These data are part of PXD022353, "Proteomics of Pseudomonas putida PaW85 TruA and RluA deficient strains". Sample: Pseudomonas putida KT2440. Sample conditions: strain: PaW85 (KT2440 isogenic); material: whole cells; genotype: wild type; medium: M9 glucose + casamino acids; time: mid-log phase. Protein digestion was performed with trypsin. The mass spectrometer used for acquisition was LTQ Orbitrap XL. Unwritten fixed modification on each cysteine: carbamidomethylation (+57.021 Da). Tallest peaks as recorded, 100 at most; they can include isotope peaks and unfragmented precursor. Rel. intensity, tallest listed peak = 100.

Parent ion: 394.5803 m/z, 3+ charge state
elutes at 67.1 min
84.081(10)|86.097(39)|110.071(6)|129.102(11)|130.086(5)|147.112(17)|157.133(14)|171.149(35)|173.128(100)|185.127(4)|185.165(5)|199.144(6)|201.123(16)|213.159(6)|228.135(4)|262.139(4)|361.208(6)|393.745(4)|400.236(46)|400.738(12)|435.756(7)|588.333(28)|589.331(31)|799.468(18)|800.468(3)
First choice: VVLAPNKEALK (0.90)
Chemical formula: C54H96N14O15 | Error: +0.9 ppm | Intensity explained: 55% | Backbone bonds with an ion: 4 of 10 | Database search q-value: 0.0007 | Protein match: Chromosome partitioning protein ParA (PP_0693, Q88Q05) | Residues: 738-748 | Measured neutral mass: 1180.719 Da
Annotation:
84.081 Imm-K-NH3
86.097 Imm-L/I
129.102 y1-H2O
130.086 y1-NH3
147.112 y1
157.133 internal LA-CO
171.149 a2
185.127 internal LA
185.165 internal VL-CO
199.144 b2
213.159 internal VL
400.236 y7++
400.738 y7++ M+1
435.756 y8++
799.468 y7
800.468 y7 M+1